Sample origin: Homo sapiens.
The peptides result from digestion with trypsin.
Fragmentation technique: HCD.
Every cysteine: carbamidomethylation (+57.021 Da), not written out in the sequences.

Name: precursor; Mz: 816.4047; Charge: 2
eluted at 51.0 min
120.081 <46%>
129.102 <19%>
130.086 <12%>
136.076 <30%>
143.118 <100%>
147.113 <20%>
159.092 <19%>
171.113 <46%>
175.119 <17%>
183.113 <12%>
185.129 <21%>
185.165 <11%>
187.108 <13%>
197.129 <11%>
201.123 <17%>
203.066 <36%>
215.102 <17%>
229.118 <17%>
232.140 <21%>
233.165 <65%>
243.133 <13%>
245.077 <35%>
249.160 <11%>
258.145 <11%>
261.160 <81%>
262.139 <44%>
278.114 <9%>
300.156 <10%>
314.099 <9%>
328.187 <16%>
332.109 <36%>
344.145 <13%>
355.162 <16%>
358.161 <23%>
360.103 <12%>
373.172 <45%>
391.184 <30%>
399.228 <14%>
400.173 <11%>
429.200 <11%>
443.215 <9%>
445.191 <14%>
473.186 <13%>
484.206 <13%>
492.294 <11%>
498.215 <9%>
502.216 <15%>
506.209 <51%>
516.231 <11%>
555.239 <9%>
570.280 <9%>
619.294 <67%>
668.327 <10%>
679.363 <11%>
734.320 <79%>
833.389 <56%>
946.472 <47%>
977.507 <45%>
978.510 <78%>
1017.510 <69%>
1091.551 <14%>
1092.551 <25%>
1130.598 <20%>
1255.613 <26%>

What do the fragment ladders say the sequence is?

The precursor ion (m/z 816.4047, charge 2+) has a neutral mass of 1630.795 Da.

y ions in order from the C-terminus, measured from water plus a proton (19.018):
y1 147.113: +128.095 = K
y2 262.139: +115.026 = D
y3 391.184: +129.045 = E
y4 506.209: +115.025 = D
y5 619.294: +113.085 = L/I
y6 734.320: +115.026 = D
y7 833.389: +99.069 = V
y8 946.472: +113.083 = L/I
y9 1017.510: +71.038 = A
y10 1130.598: +113.088 = L/I
Subtracting the last y ion from MH+: 501.20 = residues left unassigned

Starting from a proton (1.007), the b series reads from the N-terminus:
b2 171.113: +170.106 = tentatively A + V, or G + L/I, order unknown
b3 258.145: +87.032 = S
b4 373.172: +115.027 = D
b5 502.216: +129.044 = E

Together the steps give {170.106}SDELALVDLDEDK, with each open stretch written as its mass. Mass does not tell L from I, so L stands for either.

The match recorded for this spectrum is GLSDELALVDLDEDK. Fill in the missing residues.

170.106: GL, 170.106 by calculation
Whole peptide: calculated 1630.794 Da, measured 1630.795.

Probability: 99%
Explained peaks: a2 143.118, y6 734.320, y9 1017.510, y5 619.294, y7 833.389, y4 506.209, y8 946.472, b2 171.113, b4 373.172, y2 262.139, SDE internal 332.109, SD internal 203.066, DE internal 245.077, y3 391.184, DEL internal 358.161, LA internal 185.129, y10 1130.598, y1 147.113, y1-H2O 129.102, VD internal 215.102, LS internal 201.123, DL internal 229.118, b4-H2O 355.162, LVD internal 328.187, b5 502.216, LSDE internal 445.191, DLD internal 344.145, EL internal 243.133, DLDE internal 473.186, b5-H2O 484.206, VD-CO internal 187.108, LS-H2O internal 183.113, y1-NH3 130.086, DED internal 360.103, DELA internal 429.200, b3 258.145, b7-H2O 668.327, VDLD internal 443.215, SDE-H2O internal 314.099